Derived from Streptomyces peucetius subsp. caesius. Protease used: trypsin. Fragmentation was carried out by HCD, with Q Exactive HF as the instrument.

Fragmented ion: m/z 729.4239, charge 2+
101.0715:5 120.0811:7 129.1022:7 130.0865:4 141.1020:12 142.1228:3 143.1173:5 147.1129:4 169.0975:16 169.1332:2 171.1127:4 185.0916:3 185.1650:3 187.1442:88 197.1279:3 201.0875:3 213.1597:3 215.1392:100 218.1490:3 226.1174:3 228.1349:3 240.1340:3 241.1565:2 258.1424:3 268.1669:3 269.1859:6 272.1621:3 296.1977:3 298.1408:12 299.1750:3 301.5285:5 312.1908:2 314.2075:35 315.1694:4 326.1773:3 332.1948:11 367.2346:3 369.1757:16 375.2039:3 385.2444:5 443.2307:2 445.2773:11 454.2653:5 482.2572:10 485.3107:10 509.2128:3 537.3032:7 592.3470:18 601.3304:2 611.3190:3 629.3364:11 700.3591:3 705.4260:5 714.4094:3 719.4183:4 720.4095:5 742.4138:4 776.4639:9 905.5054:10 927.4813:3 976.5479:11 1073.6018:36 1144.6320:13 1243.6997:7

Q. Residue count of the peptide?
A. 14 residues long.

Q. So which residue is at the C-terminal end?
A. Lysine (K)

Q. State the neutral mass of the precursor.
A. It comes to 1456.833 Da, via (m/z − 1.00728) × 2.

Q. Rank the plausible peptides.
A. TLVAPAEAIFLNAK
Assignment confidence: 0.99

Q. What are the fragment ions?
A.
y1: 147.11
y2: 218.15
y3: 332.19
y4: 445.28
y5: 592.35
y6: 705.43
y7: 776.46
y8: 905.51
y9: 976.55
y10: 1073.60
y10^2: 537.30
y11: 1144.63
y12: 1243.70
b2: 215.14
b3: 314.21
b4: 385.24
y1-18: 129.10
y1-17: 130.09
y3-17: 315.17
b2-18: 197.13
b3-18: 296.20
b4-18: 367.23
a2: 187.14
precursor-18^2: 720.41
internal-AP-28: 141.10
internal-VA-28: 143.12
internal-AP: 169.10
internal-VA: 171.11
internal-LV-28: 185.17
internal-AE: 201.09
internal-LV: 213.16
internal-LN: 228.13
internal-APA: 240.13
internal-VAP: 268.17
internal-PAE: 298.14
internal-APAE: 369.18
internal-FLN: 375.20
internal-PAEAI: 482.26
imm(F): 120.08